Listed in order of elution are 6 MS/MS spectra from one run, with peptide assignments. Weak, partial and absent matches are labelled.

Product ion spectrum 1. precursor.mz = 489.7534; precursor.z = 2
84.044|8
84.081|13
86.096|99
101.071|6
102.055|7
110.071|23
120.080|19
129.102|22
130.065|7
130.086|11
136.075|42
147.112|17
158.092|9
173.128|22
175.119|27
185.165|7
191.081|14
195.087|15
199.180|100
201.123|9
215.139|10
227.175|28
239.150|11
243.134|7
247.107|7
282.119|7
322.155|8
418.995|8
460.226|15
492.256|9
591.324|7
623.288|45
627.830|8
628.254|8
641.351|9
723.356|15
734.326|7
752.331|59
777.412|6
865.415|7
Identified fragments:
y1+	175.119
y4+	460.226
y5+	623.288
y6+	752.331
y7+	865.415
b2+	227.175
y1-NH3+	158.092
y6-H2O+	734.326
a2+	199.180
int. LE-CO	215.139
int. LE	243.134
E-H2O immonium	84.044
L/I immonium	86.096
E immonium	102.055
Y immonium	136.075
Putative IDs:
  LLEYNNGR (confidence 99%)
Chemical formula: C42H67N13O14 | Matched intensity: 62%

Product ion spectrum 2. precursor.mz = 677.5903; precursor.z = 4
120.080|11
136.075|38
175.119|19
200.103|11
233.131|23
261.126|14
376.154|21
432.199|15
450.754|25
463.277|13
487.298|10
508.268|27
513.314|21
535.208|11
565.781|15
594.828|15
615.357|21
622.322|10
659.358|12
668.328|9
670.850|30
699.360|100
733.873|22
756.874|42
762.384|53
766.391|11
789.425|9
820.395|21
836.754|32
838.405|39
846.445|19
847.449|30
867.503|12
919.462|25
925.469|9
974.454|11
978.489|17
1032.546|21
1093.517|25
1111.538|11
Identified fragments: no assignments
Putative IDs: unknown

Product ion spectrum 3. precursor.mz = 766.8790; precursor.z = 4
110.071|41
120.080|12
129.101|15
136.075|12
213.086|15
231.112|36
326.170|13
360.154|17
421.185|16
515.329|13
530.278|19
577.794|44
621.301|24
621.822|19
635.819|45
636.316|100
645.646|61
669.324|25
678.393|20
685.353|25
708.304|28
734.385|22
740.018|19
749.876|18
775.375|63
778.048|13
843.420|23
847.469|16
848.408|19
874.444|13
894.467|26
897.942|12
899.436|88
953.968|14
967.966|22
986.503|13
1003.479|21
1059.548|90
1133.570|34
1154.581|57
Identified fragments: no assignments
Putative IDs: no peptide assigned

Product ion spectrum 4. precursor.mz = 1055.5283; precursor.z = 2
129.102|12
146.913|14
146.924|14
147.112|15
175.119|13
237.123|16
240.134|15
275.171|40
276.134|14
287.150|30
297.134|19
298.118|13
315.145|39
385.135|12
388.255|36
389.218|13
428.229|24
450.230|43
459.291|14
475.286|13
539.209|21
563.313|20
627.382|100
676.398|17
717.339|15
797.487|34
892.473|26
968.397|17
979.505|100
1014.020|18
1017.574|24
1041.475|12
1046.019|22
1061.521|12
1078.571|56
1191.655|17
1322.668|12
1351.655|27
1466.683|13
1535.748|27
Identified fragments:
y1+	147.112
y3+	275.171
y4+	388.255
y5+	459.291
y14+	1322.668
b2+	315.145
b3+	428.229
b15+	1466.683
y1-H2O+	129.102
b2-H2O+	297.134
b2-NH3+	298.118
a2+	287.150
precursor-H2O++	1046.019
Putative IDs:
  QWISSGGAGTMGYGLPSAIGAK as its M+1 isotope (confidence 90%)
Chemical formula: C93H145N25O29S | Matched intensity: 29%

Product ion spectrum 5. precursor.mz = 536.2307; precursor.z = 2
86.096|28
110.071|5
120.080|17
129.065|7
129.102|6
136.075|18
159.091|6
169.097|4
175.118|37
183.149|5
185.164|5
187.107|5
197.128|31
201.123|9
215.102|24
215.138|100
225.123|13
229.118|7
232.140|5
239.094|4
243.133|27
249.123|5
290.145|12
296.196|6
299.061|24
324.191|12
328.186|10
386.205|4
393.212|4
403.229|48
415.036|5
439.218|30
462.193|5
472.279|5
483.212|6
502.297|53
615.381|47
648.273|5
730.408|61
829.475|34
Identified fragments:
y1+	175.118
y2+	232.140
y4+	462.193
y5+	648.273
a2+	249.123
F immonium	120.080
W immonium	159.091
Putative IDs:
  EFFWDDGR (confidence 65%)

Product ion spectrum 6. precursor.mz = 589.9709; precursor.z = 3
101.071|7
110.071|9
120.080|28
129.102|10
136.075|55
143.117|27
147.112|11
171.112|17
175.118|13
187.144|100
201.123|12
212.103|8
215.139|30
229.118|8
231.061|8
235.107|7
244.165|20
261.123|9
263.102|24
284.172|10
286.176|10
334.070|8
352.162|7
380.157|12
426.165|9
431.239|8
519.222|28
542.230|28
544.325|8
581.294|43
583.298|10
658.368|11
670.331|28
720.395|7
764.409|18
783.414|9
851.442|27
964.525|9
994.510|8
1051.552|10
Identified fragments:
y1+	147.112
y2+	284.172
y3+	431.239
y4+	544.325
y6+	764.409
y7+	851.442
y8+	964.525
y9+	1051.552
b2+	215.139
b3+	286.176
y1-H2O+	129.102
a2+	187.144
int. AV-CO	143.117
int. AV	171.112
int. SL	201.123
int. VE	229.118
H immonium	110.071
F immonium	120.080
Y immonium	136.075
Putative IDs:
  TLAVEDSSLSGYLFHK as its M+1 isotope (confidence 99%)
Chemical formula: C80H123N19O26 | Matched intensity: 57%

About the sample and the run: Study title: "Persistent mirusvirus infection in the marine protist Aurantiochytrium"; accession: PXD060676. Experimental condition: organism: Aurantiochytrium limacinum; strain: ATCC MYA-1381. Peptides were generated by digestion with trypsin. These are HCD spectra acquired on Orbitrap Fusion Lumos.